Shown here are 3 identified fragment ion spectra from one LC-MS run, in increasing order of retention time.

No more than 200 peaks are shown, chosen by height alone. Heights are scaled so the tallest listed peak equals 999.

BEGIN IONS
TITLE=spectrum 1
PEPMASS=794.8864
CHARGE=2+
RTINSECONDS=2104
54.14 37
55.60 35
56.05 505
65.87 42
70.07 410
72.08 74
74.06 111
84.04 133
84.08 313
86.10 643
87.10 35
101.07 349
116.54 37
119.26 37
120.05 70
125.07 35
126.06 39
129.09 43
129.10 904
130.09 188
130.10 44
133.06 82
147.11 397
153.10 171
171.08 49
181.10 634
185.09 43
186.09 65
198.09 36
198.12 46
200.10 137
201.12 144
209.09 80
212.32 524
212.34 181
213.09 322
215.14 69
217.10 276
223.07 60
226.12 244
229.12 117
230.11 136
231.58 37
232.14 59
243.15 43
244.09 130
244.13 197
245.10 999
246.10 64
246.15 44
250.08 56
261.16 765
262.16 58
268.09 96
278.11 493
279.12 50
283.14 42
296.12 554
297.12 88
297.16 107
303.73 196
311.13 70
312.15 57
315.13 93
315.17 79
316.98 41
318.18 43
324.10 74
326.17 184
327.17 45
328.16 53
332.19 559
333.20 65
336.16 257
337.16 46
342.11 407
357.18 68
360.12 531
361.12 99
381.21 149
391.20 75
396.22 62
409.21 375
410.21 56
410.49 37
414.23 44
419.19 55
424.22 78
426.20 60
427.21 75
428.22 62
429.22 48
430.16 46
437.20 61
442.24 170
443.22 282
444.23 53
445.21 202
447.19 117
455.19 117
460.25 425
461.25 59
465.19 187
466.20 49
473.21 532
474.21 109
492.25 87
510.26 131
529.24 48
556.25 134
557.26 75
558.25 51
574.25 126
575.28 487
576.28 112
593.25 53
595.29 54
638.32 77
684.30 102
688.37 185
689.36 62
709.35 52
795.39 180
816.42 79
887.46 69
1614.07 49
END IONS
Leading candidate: M[+15.9949]PDLTQAQIDQANK 99%
Chemical formula: C65H109N19O25S
Matched intensity: 71%
Precursor neutral mass: 1587.758 Da
Residues whose order the peaks leave open: M1-P2
Labelled peaks:
245.10 b(2)
129.10 y(1)-H2O
261.16 y(2)
86.10 imm(L/I)
181.10 b(2)-CH4SO
332.19 y(3)
296.12 b(3)-CH4SO
473.21 b(4)
360.12 b(3)
575.28 y(5)
460.25 y(4)
70.07 imm(P)
342.11 b(3)-H2O
147.11 y(1)
409.21 b(4)-CH4SO
101.07 imm(Q)
213.09 PD internal
84.08 imm(K-NH3)
443.22 y(4)-NH3
217.10 a(2)
445.21 a(4)
244.13 y(2)-NH3
130.09 y(1)-NH3
688.37 y(6)
326.17 PDL internal
442.24 y(4)-H2O
201.12 DL-CO internal
200.10 QA internal
230.11 TQ internal
556.25 b(5)-H2O
84.04 imm(Q-NH3)
510.26 b(5)-CH4SO
244.09 DQ internal
574.25 b(5)
455.19 b(4)-H2O
229.12 DL internal
74.06 imm(T)
474.21 b(4) iso1
684.30 b(6)-H2O
361.12 b(3) iso1
315.13 DQA internal
816.42 y(7)
315.17 y(3)-NH3
638.32 b(6)-CH4SO
120.05 a(1)
215.14 LT internal
887.46 y(8)
357.18 QID internal
186.09 AN internal
333.20 y(3) iso1
246.10 b(2) iso1
689.36 y(6) iso1
428.22 AQID internal
461.25 y(4) iso1
262.16 y(2) iso1
410.21 b(4)-CH4SO iso1
328.16 QAQ internal
444.23 y(4)-NH3 iso1
709.35 b(7)-CH4SO
558.25 y(5)-NH3
327.17 PDL internal iso1
130.10 y(1)-H2O iso1
414.23 LTQA internal
185.09 PD-CO internal
243.15 y(2)-H2O
87.10 imm(L/I) iso1

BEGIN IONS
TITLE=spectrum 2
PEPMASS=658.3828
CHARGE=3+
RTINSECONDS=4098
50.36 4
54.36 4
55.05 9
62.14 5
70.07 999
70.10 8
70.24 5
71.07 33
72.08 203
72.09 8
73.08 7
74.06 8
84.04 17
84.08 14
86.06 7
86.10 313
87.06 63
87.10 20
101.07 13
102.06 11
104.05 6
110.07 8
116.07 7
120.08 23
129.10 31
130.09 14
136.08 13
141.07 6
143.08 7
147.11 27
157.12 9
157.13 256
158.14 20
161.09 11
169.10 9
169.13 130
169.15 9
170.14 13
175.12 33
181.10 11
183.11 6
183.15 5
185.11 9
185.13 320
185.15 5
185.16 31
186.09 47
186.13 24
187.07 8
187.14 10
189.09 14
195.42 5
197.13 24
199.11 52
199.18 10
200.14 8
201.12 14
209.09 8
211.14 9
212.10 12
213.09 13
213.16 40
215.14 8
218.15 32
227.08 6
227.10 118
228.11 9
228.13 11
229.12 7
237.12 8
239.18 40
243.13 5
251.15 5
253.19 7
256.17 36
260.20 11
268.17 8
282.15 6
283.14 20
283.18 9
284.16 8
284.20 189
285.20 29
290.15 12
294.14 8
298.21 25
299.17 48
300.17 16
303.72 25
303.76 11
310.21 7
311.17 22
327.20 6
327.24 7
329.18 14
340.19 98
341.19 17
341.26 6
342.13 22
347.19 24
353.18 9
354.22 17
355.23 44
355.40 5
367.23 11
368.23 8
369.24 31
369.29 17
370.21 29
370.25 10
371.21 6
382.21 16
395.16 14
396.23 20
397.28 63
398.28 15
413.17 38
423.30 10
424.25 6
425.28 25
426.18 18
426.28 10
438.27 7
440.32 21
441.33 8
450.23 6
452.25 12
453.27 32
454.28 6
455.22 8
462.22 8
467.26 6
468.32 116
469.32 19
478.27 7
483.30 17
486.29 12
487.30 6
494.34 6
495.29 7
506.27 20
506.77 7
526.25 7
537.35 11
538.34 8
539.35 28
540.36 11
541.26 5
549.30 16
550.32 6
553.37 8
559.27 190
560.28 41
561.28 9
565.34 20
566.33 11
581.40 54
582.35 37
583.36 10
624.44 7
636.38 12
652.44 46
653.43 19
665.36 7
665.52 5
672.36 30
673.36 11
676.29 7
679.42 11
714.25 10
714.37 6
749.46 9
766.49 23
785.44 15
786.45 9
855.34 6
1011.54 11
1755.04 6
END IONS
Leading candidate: AIVLALANPVPEILPDEAK 99%
Chemical formula: C91H153N21O27
Matched intensity: 80%
Precursor neutral mass: 1972.127 Da
Residues whose order the peaks leave open: A1-I2, P9-V10, P11-E12
Labelled peaks:
70.07 imm(P)
185.13 b(2)
86.10 imm(L/I)
157.13 a(2)
72.08 imm(V)
559.27 y(5)
284.20 b(3)
169.13 PV-CO internal
227.10 PE internal
468.32 b(5)
340.19 PEI internal
397.28 b(4)
87.06 imm(N)
581.40 b(6)
199.11 PE-CO internal
299.17 LAN internal
186.09 AN internal
652.44 b(7)
560.28 y(5) iso1
213.16 IV internal
413.17 PDEA internal
256.17 ALA internal
71.07 imm(P) iso1
453.27 PEIL internal
218.15 y(2)
129.10 y(1)-H2O
185.16 IV-CO internal
672.36 y(6)
285.20 b(3) iso1
370.21 ALAN internal
147.11 y(1)
298.21 LAL internal
197.13 PV internal
347.19 y(3)
766.49 b(8)
311.17 NPV internal
342.13 PDE internal
440.32 a(5)
87.10 imm(L/I) iso1
283.14 ANP internal
506.27 y(9)++
158.14 a(2) iso1
469.32 b(5) iso1
369.29 a(4)
84.04 imm(E-H2O)
341.19 PEI internal iso1
300.17 LAN internal iso1
382.21 ANPV internal
785.44 y(7)
398.28 b(4) iso1
84.08 imm(K-NH3)
130.09 y(1)-NH3
329.18 y(3)-H2O
201.12 y(2)-NH3
213.09 PD internal
170.14 PV-CO internal iso1
212.10 NP internal
673.36 y(6) iso1
102.06 imm(E)
1011.54 y(9)
749.46 b(8)-NH3
228.11 PE internal iso1
211.14 LP internal
786.45 y(7) iso1
561.28 y(5) iso2
455.22 LPDE internal
209.09 PE-H2O internal
215.14 EI-CO internal
74.06 y(1)++
200.14 y(2)-H2O
441.33 a(5) iso1
462.22 y(4)
506.77 y(9)++ iso1
624.44 a(7)
73.08 imm(V) iso1
454.28 PEIL internal iso1
183.15 LP-CO internal
243.13 EI internal
541.26 y(5)-H2O

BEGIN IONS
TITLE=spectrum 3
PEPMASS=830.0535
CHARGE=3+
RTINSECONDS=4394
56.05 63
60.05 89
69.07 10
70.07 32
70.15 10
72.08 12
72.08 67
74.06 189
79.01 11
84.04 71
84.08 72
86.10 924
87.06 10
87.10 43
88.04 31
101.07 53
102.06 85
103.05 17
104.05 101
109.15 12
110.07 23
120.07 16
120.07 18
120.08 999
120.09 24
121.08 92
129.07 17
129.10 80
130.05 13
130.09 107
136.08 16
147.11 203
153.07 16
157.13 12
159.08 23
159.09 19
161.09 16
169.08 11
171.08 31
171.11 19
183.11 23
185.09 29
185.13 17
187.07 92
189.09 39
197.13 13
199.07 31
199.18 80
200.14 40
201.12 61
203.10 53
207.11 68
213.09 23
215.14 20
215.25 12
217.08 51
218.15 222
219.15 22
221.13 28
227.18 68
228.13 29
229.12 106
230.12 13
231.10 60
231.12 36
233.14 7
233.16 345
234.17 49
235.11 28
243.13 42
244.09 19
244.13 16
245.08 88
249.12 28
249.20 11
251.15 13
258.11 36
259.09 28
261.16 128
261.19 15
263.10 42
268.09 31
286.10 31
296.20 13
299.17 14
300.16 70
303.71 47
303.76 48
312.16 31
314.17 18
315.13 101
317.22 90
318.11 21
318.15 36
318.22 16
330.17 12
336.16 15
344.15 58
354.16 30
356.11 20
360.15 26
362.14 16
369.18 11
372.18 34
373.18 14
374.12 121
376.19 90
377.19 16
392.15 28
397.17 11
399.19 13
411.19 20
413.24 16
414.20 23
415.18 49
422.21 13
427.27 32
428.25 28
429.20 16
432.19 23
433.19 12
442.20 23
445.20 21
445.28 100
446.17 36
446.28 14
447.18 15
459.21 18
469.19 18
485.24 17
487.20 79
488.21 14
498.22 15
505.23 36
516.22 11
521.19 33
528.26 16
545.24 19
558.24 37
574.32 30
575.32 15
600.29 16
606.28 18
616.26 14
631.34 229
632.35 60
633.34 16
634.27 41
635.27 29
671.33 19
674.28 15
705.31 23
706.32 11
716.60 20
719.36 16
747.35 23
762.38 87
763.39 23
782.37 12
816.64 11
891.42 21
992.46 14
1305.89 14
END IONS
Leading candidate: LFDEELADLDTSFTEMGEQVAK 99%
Chemical formula: C108H166N24O41S
Matched intensity: 83%
Precursor neutral mass: 2487.139 Da
Residues whose order the peaks leave open: L1-F2, A7-T14
Labelled peaks:
120.08 imm(F)
86.10 imm(L/I)
233.16 a(2)
631.34 y(6)
218.15 y(2)
147.11 y(1)
74.06 y(1)++
261.16 b(2)
374.12 DEE internal
130.09 y(1)-NH3
229.12 DL internal
315.13 GEQ internal
104.05 imm(M)
445.28 y(4)
121.08 imm(F) iso1
187.07 AD internal
376.19 b(3)
317.22 y(3)
60.05 imm(S)
245.08 DE internal
762.38 y(7)
102.06 imm(E)
129.10 y(1)-H2O
487.20 DEEL internal
84.08 imm(K-NH3)
84.04 imm(E-H2O)
300.16 LAD internal
207.11 SF-CO internal
72.08 imm(V)
201.12 y(2)-NH3
231.10 TE internal
632.35 y(6) iso1
344.15 DLD internal
203.10 TE-CO internal
101.07 imm(Q)
217.08 DT internal
415.18 ADLD internal
234.17 a(2) iso1
87.10 imm(L/I) iso1
243.13 EL internal
263.10 FD internal
634.27 b(5)
200.14 y(2)-H2O
189.09 TS internal
505.23 b(4)
258.11 EQ internal
318.15 TSF-H2O internal
446.17 MGEQ internal
372.18 EEL internal
521.19 FDEE internal
427.27 y(4)-H2O
88.04 imm(D)
171.08 TS-H2O internal
199.07 DT-H2O internal
574.32 y(5)
354.16 EEL-H2O internal
228.13 QV internal
635.27 b(5) iso1
392.15 FDE internal
428.25 y(4)-NH3
259.09 EE internal
235.11 SF internal
249.12 FT internal
221.13 FT-CO internal
213.09 TE-H2O internal
747.35 b(6)
414.20 GEQV internal
763.39 y(7) iso1
159.08 AD-CO internal
219.15 y(2) iso1
891.42 y(8)
318.11 EMG internal
356.11 DEE-H2O internal
215.14 EL-CO internal
171.11 VA internal
314.17 ELA internal
606.28 a(5)
185.13 LA internal
429.20 ELAD internal
377.19 b(3) iso1
362.14 TEM internal
318.22 y(3) iso1
413.24 LADL internal
161.09 TS-CO internal
719.36 a(6)
447.18 MGEQ internal iso1
575.32 y(5) iso1
336.16 TSF internal
616.26 b(5)-H2O
488.21 DEEL internal iso1
373.18 EEL internal iso1
299.17 QVA internal
446.28 y(4) iso1
157.13 LA-CO internal

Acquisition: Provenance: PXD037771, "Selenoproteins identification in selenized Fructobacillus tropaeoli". The sample originates from Fructobacillus tropaeoli. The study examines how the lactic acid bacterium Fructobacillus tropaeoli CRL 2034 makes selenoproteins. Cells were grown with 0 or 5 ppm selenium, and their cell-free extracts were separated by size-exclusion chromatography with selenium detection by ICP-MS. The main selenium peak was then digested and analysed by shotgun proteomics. Conditions of this sample: strain: CRL 2034; material: cell-free extract; medium: MRSf; time: 24 h growth; extract: size-exclusion chromatography selenium peak fraction, trypsin digest. Protease used: trypsin. Instrument used: Q Exactive HF. Fragmentation used: HCD.